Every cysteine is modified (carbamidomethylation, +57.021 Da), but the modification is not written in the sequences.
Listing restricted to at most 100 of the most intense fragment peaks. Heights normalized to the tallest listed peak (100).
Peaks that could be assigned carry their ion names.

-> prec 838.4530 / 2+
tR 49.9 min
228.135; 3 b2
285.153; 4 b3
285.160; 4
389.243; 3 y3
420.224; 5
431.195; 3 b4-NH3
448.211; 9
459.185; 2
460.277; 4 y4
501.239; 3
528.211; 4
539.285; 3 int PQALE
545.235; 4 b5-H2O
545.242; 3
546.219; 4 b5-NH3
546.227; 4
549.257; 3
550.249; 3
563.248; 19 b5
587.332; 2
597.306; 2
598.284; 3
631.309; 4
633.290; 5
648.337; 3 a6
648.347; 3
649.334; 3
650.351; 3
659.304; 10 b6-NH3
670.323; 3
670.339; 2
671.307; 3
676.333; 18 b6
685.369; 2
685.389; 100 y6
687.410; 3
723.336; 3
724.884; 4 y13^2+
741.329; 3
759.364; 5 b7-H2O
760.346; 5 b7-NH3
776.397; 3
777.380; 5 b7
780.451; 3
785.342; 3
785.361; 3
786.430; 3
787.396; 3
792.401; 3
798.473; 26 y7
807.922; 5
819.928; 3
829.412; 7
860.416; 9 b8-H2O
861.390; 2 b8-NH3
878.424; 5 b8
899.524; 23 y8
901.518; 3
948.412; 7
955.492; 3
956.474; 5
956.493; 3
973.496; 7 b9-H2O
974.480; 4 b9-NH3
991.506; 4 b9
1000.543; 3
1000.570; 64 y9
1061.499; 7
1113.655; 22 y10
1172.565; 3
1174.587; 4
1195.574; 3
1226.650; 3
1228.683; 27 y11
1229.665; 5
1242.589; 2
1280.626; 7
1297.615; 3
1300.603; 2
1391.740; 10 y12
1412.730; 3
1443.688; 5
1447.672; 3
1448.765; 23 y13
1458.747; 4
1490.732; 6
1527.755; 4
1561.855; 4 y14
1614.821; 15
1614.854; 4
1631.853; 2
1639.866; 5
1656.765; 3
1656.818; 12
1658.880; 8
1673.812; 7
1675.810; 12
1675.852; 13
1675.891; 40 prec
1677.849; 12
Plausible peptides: {"NIGYDITTLPQALEK": "99%"}
Chemical formula: C75H122N18O25
Theoretical neutral mass: 1674.8829 Da
Share of listed intensity explained: 61%
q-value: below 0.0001
Measured neutral mass: 1674.891 Da
Stretches of unproven order: P10-Q11, L13-K15

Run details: Taxonomy: Chryseobacterium nematophagum. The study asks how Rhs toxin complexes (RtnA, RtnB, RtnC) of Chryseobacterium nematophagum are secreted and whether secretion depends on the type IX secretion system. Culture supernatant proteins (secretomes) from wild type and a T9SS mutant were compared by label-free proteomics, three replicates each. Digestion of the proteins employed trypsin. Instrument = timsTOF HT.